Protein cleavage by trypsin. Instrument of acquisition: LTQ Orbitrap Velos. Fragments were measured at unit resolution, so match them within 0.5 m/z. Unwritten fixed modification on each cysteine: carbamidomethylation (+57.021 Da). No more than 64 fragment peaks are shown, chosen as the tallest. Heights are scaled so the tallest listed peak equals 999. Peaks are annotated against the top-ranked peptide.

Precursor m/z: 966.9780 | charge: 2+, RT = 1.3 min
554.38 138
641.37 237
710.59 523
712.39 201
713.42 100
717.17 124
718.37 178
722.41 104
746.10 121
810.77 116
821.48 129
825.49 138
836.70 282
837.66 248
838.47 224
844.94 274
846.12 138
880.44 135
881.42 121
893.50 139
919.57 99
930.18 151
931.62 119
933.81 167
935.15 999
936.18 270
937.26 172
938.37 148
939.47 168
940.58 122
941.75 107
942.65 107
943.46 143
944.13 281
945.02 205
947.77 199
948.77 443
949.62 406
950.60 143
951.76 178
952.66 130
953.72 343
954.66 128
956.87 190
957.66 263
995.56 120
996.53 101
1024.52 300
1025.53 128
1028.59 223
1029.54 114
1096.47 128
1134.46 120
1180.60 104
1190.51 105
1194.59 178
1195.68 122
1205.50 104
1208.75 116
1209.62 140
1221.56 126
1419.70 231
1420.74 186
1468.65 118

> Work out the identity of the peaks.
554.38 (y4) | 641.37 (y5) | 710.59 (y13++) | 712.39 (y6) | 713.42 (y6 M+1) | 722.41 (b7-NH3) | 746.10 (y14++) | 825.49 (y7) | 953.72 (y8) | 954.66 (y8 M+1) | 1024.52 (y9) | 1025.53 (y9 M+1) | 1194.59 (y11) | 1195.68 (y11 M+1) | 1221.56 (b12) | 1419.70 (y13) | 1420.74 (y13 M+1)

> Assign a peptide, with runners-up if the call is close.
[Gln->pyro-Glu]-QM[Oxidation]PSAPQGLAQLASHIER
Confidence: 99%